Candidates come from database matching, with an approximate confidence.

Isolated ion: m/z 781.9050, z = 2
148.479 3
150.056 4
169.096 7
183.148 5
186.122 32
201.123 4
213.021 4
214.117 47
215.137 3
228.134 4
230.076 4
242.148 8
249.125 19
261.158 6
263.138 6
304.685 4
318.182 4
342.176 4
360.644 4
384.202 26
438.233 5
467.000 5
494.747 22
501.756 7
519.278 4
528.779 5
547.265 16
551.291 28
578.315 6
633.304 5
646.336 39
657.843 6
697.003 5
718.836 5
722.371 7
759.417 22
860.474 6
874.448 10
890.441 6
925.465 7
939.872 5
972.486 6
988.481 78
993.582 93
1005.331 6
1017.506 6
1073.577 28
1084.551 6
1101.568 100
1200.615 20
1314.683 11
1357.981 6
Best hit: VFHYVLDNLVNVM
Confidence in the match: firm, 99%
Other contenders: none close
Modifications: none
Formula: C73H111N17O19S
Theoretical neutral mass: 1561.7963 Da
Precursor mass error: -0.5 ppm
Matched intensity: 65%
Cleavages seen: 9 of 12
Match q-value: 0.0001
Source protein: Acetyl-CoA carboxylase 1 (ACACA, Q13085)
Residues: 852-864
Taxon: Homo sapiens
Precursor neutral mass: 1561.795 Da
Termini: one end was not made by the enzyme
Annotation: 150.056: y1, 186.122: int(VN-CO), 214.117: int(VN), 228.134: int(NL), 230.076: int(DN), 249.125: y2, 263.138: int(YV), 384.202: b3, 494.747: b8²⁺, 547.265: b4, 551.291: b9²⁺, 646.336: b5, 657.843: b11²⁺, 759.417: b6, 874.448: b7, 988.481: b8, 1073.577: a9, 1084.551: b9-NH3, 1101.568: b9, 1314.683: b11

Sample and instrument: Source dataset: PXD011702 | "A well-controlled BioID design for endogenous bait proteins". Sampled organism(s): Homo sapiens. Protein cleavage by trypsin. Spectrometer: Q Exactive. Fragments with a clear isotope pattern were recalculated as singly charged ions.